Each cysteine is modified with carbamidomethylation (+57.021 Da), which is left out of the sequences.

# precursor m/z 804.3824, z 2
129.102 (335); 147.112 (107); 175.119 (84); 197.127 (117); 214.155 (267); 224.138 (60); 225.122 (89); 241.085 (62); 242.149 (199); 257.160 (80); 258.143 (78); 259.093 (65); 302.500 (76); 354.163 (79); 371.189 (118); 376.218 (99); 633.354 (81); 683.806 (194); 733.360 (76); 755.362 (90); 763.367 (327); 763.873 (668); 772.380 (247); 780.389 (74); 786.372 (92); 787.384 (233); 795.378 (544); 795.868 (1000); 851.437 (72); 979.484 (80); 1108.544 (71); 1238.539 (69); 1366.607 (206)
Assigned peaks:
* 147.112 = y1+ +K
* 376.218 = y3+ +TQ
* 633.354 = y5+ +KE
* 780.389 = y6+ +M[+15.9949]
* 979.484 = y8+ +QA
* 1366.607 = y11+ +EEE
* 683.806 = y11++
* 242.149 = b2+ +QL
* 371.189 = b3+ +E
* 129.102 = y1-H2O+
* 257.160 = y2-H2O+
* 258.143 = y2-NH3+
* 763.367 = y6-NH3+
* 224.138 = b2-H2O+
* 225.122 = b2-NH3+
* 354.163 = b3-NH3+
* 214.155 = a2+
* 772.380 = prec-CH4SO++
* 795.378 = prec-H2O++
* 795.868 = prec-NH3++
* 259.093 = int(EE)
Proposed peptide: QLEEEQAM[+15.9949]KETQK
Confidence: 99%
Next best: none
Modified residues: oxidation on M8
Theoretical neutral mass: 1606.7509 Da
Explained intensity: 72%
Bond coverage: 7 of 12
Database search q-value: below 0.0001
Order not shown by the fragments: Q1-L2, Q6-A7, K9-E10, T11-Q12

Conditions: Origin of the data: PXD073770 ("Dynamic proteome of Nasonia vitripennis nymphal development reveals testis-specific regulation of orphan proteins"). The sample under study is from Nasonia vitripennis. Protein cleavage by trypsin. Instrument | Q Exactive HF.